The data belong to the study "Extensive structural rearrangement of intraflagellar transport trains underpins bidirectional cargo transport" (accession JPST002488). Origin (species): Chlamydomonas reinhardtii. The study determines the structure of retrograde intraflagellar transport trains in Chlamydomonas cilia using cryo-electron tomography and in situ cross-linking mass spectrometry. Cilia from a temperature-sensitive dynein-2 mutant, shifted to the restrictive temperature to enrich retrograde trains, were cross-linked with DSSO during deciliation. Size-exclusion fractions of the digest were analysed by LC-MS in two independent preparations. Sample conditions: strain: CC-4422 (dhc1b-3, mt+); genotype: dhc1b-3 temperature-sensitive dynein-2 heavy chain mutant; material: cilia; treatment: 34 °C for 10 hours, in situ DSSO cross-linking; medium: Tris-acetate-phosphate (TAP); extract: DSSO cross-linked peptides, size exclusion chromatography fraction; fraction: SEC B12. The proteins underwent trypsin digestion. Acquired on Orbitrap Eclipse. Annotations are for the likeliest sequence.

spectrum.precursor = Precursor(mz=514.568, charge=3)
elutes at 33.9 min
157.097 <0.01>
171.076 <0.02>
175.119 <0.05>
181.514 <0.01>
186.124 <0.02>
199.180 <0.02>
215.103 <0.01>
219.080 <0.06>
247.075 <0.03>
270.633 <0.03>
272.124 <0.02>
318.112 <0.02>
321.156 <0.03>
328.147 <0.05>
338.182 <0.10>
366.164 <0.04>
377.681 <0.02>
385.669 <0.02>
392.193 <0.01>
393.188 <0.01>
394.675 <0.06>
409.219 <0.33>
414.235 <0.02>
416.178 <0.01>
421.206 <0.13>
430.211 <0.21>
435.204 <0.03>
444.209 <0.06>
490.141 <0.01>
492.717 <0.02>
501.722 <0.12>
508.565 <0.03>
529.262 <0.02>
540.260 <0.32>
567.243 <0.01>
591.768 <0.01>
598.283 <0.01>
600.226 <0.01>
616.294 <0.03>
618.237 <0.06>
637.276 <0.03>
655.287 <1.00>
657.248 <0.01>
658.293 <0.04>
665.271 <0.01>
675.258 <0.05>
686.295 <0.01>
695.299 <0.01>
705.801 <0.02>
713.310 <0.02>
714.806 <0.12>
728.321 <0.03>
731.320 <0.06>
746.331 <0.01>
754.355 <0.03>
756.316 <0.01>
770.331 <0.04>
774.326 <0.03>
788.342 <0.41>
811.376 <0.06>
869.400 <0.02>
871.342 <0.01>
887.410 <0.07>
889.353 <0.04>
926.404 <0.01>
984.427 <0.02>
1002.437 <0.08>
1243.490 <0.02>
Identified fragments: GV internal (157.097) | y1 (175.119) | GK internal (186.124) | VD internal (215.103) | DM-CO internal (219.080) | DM internal (247.075) | y4^2 (270.633) | DGV internal (272.124) | DMA internal (318.112) | y2-NH3 (321.156) | y5^2 (328.147) | y2 (338.182) | b7^2 (366.164) | y6^2 (377.681) | b8-H2O^2 (385.669) | y3-NH3 (392.193) | b8^2 (394.675) | y3 (409.219) | b4 (414.235) | GKDD internal (416.178) | b9-H2O^2 (435.204) | b9^2 (444.209) | b10-H2O^2 (492.717) | b10^2 (501.722) | prec-H2O^3 (508.565) | b5 (529.262) | y4 (540.260) | b11^2 (567.243) | b6-H2O (598.283) | b6 (616.294) | y5-H2O (637.276) | y5 (655.287) | y12^2 (686.295) | y13-H2O^2 (705.801) | b7-H2O (713.310) | y13^2 (714.806) | b7 (731.320) | y6 (754.355) | b8-H2O (770.331) | b8 (788.342) | y7 (811.376) | b9-H2O (869.400) | b9 (887.410) | y8 (926.404) | b10-H2O (984.427) | b10 (1002.437) | y11 (1243.490)
Top hit: IGKDDSDGVDMAYR
Confidence: 99%
Modifications: none; Theoretical neutral mass: 1540.6828 Da; Explained intensity: 82%; Backbone bonds with an ion: 13 of 13; Source protein: Alanine--tRNA ligase (CHLRE_02g143200v5, A0A2K3E3Y9); Protein positions: 499-512; Order not fixed by the main ion series: none